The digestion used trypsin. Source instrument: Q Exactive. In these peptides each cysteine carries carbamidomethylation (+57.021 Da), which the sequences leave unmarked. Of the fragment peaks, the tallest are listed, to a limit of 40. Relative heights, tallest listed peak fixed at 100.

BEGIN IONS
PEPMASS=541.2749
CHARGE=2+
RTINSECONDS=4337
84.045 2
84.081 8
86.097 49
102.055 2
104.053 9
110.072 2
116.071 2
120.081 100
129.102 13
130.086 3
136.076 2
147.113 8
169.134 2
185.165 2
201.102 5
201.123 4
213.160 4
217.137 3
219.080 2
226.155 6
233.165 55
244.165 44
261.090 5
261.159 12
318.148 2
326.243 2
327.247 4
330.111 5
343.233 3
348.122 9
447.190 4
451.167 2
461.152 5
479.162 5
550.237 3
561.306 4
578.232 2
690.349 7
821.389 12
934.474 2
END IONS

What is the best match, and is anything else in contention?
#1 FLMESMVPK - near certain, 99%

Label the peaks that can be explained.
{"147.113": "y1", "244.165": "y2", "343.233": "y3", "561.306": "y5", "690.349": "y6", "821.389": "y7", "934.474": "y8", "261.159": "b2", "129.102": "y1-H2O", "130.086": "y1-NH3", "226.155": "y2-H2O", "233.165": "a2", "219.080": "int. SM", "261.090": "int. ME", "318.148": "int. SMV", "330.111": "int. MES-H2O", "348.122": "int. MES", "447.190": "int. ESMV", "479.162": "int. MESM", "84.045": "imm E-H2O", "84.081": "imm K-NH3", "86.097": "imm L/I", "102.055": "imm E", "104.053": "imm M", "120.081": "imm F"}

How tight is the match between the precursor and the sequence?
The theoretical value, m/z 541.2747, yields a relative error of +0.4 ppm.

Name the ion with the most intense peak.
The peak at m/z 120.081 is the ion imm F, which here means the immonium ion of phenylalanine.

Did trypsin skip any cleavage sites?
No.

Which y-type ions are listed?
y1, y2, y3, y5, y6, y7 and y8.